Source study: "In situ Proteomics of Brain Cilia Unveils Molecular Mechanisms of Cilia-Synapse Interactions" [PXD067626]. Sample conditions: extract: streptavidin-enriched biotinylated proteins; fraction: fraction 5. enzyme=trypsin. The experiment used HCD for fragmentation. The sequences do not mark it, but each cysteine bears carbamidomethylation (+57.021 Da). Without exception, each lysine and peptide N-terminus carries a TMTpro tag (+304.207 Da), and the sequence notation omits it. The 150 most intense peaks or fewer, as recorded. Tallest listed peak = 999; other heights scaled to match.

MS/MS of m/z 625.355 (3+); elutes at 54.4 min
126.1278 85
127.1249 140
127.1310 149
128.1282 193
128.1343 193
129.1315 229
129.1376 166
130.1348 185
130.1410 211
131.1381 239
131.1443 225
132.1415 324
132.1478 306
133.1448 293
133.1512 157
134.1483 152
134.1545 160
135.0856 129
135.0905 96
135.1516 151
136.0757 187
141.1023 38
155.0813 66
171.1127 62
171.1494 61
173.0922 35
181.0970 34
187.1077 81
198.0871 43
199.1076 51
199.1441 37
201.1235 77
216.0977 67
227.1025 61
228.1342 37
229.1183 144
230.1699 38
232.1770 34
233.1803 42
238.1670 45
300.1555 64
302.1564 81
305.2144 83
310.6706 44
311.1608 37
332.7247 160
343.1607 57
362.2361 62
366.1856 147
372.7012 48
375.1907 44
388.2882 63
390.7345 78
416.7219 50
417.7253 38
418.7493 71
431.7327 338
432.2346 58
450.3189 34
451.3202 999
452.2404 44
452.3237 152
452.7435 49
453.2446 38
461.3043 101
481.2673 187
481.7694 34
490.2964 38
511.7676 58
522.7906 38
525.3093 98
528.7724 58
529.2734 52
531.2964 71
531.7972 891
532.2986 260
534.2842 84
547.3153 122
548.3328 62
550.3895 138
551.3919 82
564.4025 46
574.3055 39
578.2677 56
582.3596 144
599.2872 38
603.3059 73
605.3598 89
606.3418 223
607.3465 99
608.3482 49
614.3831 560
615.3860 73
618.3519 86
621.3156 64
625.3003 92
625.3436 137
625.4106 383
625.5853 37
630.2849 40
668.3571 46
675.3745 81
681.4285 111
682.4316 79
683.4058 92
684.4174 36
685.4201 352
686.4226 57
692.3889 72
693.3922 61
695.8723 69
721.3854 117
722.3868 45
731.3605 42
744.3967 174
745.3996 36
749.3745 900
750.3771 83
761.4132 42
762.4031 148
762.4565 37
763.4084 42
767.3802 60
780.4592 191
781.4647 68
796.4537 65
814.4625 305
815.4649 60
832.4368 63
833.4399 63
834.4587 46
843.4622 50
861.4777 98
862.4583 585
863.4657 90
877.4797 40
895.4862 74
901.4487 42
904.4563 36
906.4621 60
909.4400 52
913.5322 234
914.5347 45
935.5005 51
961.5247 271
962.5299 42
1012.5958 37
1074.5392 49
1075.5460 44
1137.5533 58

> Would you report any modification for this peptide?
No, there is none to report.

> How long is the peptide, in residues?
The peptide is 11 residues long.

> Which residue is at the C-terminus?
Residue: lysine (K).

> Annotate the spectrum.
451.3202 is y1, 614.3831 is y2, 685.4201 is y3, 814.4625 is y4, 913.5322 is y5, 1012.5958 is y6, 534.2842 is b2, 621.3156 is b3, 749.3745 is b4, 862.4583 is b5, 961.5247 is b6, 796.4537 is y4-18, 603.3059 is b3-18, 731.3605 is b4-18, 834.4587 is a5, 300.1555 is VEA internal, 136.0757 is Y immonium, 305.2144 is tag ion, 126.1278 is reporter, 127.1249 is reporter, 127.1310 is reporter, 128.1282 is reporter, 128.1343 is reporter, 129.1315 is reporter, 129.1376 is reporter, 130.1348 is reporter, 130.1410 is reporter, 131.1381 is reporter, 131.1443 is reporter, 132.1415 is reporter, 132.1478 is reporter, 133.1448 is reporter, 133.1512 is reporter, 134.1483 is reporter, 134.1545 is reporter, 135.1516 is reporter, 452.3237 is y1 iso1, 615.3860 is y2 iso1, 686.4226 is y3 iso1, 750.3771 is b4 iso1, 815.4649 is y4 iso1, 863.4657 is b5 iso1, 914.5347 is y5 iso1, 962.5299 is b6 iso1

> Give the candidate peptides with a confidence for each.
#1 NDSQLVVEAYK (99%)

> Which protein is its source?
Formin-binding protein 1 (Fnbp1, Q80TY0), residues 263 to 273.

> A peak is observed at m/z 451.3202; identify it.
m/z 451.3202 is y1: the last residue (K), charge 1+.